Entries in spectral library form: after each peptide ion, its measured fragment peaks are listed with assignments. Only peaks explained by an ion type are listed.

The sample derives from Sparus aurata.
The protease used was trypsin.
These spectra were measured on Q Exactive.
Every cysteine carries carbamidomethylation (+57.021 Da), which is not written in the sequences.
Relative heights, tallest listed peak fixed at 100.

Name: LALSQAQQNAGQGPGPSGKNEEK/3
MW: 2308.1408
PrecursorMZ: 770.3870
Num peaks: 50
173.128 9 LS-28 internal
185.127 100 b2
200.101 13 QA internal
201.122 14 LS internal
216.097 22 SQ internal
257.123 7 QQ internal
258.143 15 y2-18
272.159 9 ALS internal
276.154 17 y2
287.133 13 SQA internal
298.211 15 b3
311.170 12 LSQ-18 internal
328.161 9 QAQ internal
329.180 16 LSQ internal
513.308 11 b5
519.240 15 y4
521.760 9 y10(2+)
550.269 25 y11(2+)
678.325 13 y14(2+)
704.360 10 y6
735.352 12 y15(2+)
790.368 10 y16-18(2+)
790.867 15 y16-17(2+)
791.372 16 y7
799.375 8 y16(2+)
799.880 14 y16(2+) M+1
854.895 31 y17-17(2+)
863.403 18 y17(2+)
888.437 20 y8
890.418 9 y18-17(2+)
890.914 12 y18-17(2+) M+1
898.925 42 y18(2+)
936.499 19 b9-18
945.458 11 y9
954.440 22 y19-17(2+)
962.953 13 y19(2+)
997.463 9 y20-18(2+)
997.963 23 y20-17(2+)
1006.467 48 y20(2+)
1024.493 10 y10-18
1025.485 12 y10-17
1042.510 35 y10
1054.005 7 y21-18(2+)
1063.010 20 y21(2+)
1098.542 11 y22(2+)
1099.530 59 y11
1284.604 21 y13
1355.652 10 y14
1469.694 13 y15
1597.760 8 y16
Estimated confidence: confident

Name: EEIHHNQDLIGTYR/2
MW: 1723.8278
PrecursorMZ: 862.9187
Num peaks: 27
136.075 16 Y immonium
158.091 9 y1-17
175.118 43 y1
247.128 8 HH-28 internal
251.149 13 IH internal
259.090 18 b2
275.123 15 HH internal
358.132 9 NQD internal
481.240 14 a4
491.223 16 b4-18
496.250 32 y4
509.233 45 b4
608.805 47 y10(2+)
618.300 10 a5
646.295 21 b5
677.332 83 y11(2+)
722.415 38 y6
733.875 27 y12(2+)
837.438 17 y7
853.911 92 precursor-18(2+)
965.500 29 y8
1003.418 13 b8
1062.514 11 y9-17
1079.543 100 y9
1199.579 12 y10-17
1216.603 90 y10
1353.666 28 y11
Estimated confidence: confident

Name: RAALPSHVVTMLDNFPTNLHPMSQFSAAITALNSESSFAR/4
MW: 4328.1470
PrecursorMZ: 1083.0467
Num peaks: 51
358.202 16 b7-18(2+)
367.207 59 b7(2+)
412.264 16 b4
416.740 59 b8(2+)
466.276 34 b9(2+)
480.254 12 y4
507.794 69 b10-18(2+)
516.799 53 b10(2+)
563.290 15 PTNLH internal
567.288 17 y5
573.314 28 b11-18(2+)
582.321 17 b11(2+)
582.822 22 b11(2+) M+1
596.350 18 b6
638.861 14 b12(2+)
639.361 16 b12(2+) M+1
696.323 11 y6
696.378 35 b13(2+)
733.411 10 b7
753.395 41 b14(2+)
753.896 54 b14(2+) M+1
783.357 34 y7
826.928 63 b15(2+)
832.473 19 b8
880.373 15 y8-17
886.773 9 b24(3+)
897.402 99 y8
931.546 17 b9
1010.488 60 y9
1012.161 9 b28(3+)
1039.541 15 b19(2+)
1108.068 12 b20(2+)
1165.550 10 y11-17
1182.571 100 y11
1295.653 22 y12
1330.159 9 y25-18(2+)
1330.651 21 y25-17(2+)
1339.149 27 y25(2+)
1339.650 49 y25(2+) M+1
1366.684 19 y13
1391.740 21 b13
1403.696 20 y26-18(2+)
1412.672 12 y26(2+)
1437.718 13 y14
1469.699 10 y27(2+)
1517.748 23 b28(2+)
1527.220 10 y28(2+)
1574.283 9 b29(2+)
1583.756 9 y29(2+)
1652.829 10 b15
2115.002 28 y20
Estimated confidence: confident

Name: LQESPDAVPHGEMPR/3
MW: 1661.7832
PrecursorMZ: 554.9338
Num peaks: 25
175.118 10 y1
225.122 11 b2-17
242.149 21 b2
272.171 4 y2
284.123 28 PDA internal
300.118 7 SPD internal
363.669 11 y6(2+)
371.155 9 SPDA internal
371.190 4 b3
383.190 8 PDAV internal
403.188 7 y7-18(2+)
403.211 3 y3
412.196 18 y7(2+)
453.221 4 y8-17(2+)
497.247 3 y9(2+)
589.274 15 y5
603.287 10 y11(2+)
646.806 4 y12(2+)
723.330 45 b7-18
726.329 7 y6
823.384 100 y7
922.452 6 y8
993.486 4 y9
1108.513 3 y10
1205.571 3 y11
Estimated confidence: confident